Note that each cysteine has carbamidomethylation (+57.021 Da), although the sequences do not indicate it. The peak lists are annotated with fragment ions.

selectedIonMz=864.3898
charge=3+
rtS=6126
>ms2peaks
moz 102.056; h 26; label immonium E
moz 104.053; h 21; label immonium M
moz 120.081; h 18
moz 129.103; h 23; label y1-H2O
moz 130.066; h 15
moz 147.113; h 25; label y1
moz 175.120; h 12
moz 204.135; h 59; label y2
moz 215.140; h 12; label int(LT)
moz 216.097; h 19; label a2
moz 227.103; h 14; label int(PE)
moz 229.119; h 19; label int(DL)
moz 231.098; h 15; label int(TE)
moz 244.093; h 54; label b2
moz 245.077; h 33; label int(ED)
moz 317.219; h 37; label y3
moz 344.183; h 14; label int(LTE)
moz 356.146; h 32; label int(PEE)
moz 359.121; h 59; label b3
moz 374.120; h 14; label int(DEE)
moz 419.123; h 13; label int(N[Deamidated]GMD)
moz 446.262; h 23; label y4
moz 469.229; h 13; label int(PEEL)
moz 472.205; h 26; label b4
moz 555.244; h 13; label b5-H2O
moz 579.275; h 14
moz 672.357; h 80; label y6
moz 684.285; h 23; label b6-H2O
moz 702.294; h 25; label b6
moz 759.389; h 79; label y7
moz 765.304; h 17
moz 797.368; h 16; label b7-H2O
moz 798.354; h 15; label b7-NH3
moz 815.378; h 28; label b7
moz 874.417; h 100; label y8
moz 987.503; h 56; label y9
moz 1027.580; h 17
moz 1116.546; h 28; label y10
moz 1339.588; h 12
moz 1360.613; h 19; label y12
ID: NEDLTELLN[Deamidated]GMDEELDSPEELGK
Match confidence: 0.99
PTMs: deamidation on N9
Monoisotopic mass: 2590.1480 Da
Protein: Ankyrin-3 (ANK3, Q12955)
Position in protein: 1097-1119
Taxon: Homo sapiens
Precursor neutral mass: 2590.148 Da
Residues whose order the peaks leave open: N1-E2, T5-E6, L8-M11, D12-E13, P18-E19

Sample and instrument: Sample source (organism): Homo sapiens. Sample conditions: material: kidney tissue; method: LC-MS/MS, Q Exactive HF. For digestion, trypsin was used. The method of fragmentation was HCD.